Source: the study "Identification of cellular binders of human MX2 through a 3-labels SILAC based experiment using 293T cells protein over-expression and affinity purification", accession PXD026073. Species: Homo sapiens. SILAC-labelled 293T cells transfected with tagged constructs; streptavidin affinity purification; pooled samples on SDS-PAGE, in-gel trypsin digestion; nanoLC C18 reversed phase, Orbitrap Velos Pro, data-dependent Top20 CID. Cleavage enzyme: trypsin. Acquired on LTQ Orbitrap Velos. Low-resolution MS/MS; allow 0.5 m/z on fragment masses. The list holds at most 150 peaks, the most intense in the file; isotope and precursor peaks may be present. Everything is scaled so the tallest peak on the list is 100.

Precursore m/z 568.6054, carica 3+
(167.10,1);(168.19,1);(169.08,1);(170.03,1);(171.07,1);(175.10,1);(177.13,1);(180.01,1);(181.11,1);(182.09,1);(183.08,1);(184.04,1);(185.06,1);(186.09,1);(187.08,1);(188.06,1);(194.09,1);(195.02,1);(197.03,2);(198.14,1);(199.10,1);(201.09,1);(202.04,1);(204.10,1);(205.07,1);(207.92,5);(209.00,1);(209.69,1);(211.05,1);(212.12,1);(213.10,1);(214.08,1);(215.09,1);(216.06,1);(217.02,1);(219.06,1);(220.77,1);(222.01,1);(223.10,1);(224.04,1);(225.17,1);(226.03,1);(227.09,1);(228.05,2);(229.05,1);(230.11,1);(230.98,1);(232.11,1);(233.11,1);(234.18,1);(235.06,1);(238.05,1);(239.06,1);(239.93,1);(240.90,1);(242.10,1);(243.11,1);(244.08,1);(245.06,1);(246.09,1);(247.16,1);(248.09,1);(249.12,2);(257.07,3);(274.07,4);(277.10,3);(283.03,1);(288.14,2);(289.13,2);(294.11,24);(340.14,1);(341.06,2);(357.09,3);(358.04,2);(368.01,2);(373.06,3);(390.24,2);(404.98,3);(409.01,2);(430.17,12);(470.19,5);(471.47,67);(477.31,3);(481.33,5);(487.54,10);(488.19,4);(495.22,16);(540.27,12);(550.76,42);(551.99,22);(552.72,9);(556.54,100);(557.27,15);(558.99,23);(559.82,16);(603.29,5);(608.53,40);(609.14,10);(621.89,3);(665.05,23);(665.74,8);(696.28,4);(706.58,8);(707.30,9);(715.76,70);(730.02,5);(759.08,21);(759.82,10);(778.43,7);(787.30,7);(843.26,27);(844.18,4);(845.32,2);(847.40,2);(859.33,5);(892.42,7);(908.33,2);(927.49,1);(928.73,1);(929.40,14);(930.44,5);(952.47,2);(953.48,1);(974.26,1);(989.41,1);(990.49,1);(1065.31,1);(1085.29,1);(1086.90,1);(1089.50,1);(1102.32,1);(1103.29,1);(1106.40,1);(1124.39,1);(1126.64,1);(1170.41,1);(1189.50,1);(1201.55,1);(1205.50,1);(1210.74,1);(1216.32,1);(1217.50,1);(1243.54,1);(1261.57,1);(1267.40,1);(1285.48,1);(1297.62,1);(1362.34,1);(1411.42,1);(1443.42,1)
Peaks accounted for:
859.33,y(7)
430.17,y(7)^2
487.54,y(8)^2 +N(deam)
552.72,y(9)^2 +E
608.53,y(10)^2 +I
665.05,y(11)^2 +I
715.76,y(12)^2 +T
759.08,y(13)^2 +S
274.07,b(2) +WS
488.19,b(4) +TI
357.09,b(3)-H2O
471.47,b(8)-H2O^2
707.30,y(12)-NH3^2 or y(12)-H2O^2
First choice: WSTIIEN(deam)NFQEGHK
Estimated confidence: almost certain, 98%
Modifications: deamidation on N7
Monoisotopic mass: 1702.7951 Da
Matched intensity: 36%
Stretches of unproven order: N8-K14